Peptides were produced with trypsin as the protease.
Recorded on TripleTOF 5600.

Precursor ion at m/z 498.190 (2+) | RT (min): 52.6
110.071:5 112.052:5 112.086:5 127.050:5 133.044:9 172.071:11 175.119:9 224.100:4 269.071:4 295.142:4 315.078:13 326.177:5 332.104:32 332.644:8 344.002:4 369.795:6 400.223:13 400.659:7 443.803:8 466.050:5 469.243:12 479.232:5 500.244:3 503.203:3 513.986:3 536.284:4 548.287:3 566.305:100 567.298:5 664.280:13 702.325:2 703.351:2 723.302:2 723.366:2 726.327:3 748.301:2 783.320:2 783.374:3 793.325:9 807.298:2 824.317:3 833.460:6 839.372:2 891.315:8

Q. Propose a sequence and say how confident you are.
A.
  NGC[Carbamidomethyl]PS[Phospho]GPAR (high)

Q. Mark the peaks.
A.
- imm. R-NH3, 112.086
- imm. C(cam), 133.044
- b2, 172.071
- y1, 175.119
- b3-NH3, 315.078
- y3-NH3, 326.177
- b3, 332.104
- y6^2+, 332.644
- y4, 400.223
- y5-H3PO4, 469.243
- y6-H3PO4, 566.305
- y6, 664.280
- y7-H3PO4, 726.327
- y7-NH3, 807.298
- y7, 824.317

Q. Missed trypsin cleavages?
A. No missed sites.

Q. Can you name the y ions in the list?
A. y1, y4, y6 and y7.